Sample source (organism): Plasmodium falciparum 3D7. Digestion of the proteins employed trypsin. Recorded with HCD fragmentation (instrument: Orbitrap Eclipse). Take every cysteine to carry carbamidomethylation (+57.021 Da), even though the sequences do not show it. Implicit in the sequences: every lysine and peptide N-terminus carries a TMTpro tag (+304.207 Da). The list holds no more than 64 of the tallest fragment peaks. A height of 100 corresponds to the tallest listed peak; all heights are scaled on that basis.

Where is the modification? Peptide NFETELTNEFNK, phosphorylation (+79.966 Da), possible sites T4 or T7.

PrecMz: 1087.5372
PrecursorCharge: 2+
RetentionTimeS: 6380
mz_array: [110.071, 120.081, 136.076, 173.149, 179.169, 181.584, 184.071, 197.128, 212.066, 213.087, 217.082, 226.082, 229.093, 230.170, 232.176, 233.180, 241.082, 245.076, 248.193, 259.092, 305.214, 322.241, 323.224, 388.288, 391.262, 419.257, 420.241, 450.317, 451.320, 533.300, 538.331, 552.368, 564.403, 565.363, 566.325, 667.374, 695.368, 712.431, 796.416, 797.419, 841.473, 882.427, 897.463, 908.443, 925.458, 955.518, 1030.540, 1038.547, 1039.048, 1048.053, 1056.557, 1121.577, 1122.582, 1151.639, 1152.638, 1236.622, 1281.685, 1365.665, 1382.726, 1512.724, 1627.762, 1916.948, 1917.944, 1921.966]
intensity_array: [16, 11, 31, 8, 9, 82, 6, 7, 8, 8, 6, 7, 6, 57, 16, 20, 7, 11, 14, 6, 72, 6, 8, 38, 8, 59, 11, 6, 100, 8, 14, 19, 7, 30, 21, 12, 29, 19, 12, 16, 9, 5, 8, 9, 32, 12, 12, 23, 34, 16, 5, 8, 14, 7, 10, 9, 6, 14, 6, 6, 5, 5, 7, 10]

Ion(s) b4 at 796.416 and b5 at 925.458: match for T7, no match for T4. The modification lies on T7, hence NFETELT[Phospho]NEFNK.

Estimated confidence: 0.99
Marked peaks:
451.320  y1
565.363  y2
712.431  y3
841.473  y4
955.518  y5
419.257  b1
566.325  b2
695.368  b3
796.416  b4
925.458  b5
1038.547  b6
1151.639  y7-H3PO4
1121.577  b7-H3PO4
391.262  a1
538.331  a2
667.374  a3
897.463  a5
120.081  immonium F
305.214  intact tag
1152.638  y7-H3PO4 M+1